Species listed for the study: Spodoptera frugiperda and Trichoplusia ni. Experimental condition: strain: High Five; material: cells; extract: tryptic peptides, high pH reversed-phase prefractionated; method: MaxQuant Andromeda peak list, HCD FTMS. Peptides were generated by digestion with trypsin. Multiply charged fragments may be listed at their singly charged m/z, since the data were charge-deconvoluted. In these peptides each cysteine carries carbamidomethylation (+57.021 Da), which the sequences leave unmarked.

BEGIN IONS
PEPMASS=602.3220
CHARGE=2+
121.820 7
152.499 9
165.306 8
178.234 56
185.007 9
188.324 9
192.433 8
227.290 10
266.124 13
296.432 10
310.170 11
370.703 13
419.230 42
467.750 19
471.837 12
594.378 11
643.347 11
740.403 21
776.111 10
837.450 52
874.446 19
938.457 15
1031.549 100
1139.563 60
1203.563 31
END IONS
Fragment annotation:
370.703,y7^2
419.230,y8^2
467.750,y9^2
643.347,y6
740.403,y7
837.450,y8
1031.549,y10
Sequence: ATPPPPPPTNSK, probability 0.90
Calculated monoisotopic mass: 1202.6295 Da
Matched intensity: 45%
Bond coverage: 5 of 11
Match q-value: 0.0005
Observed mass: 1202.629 Da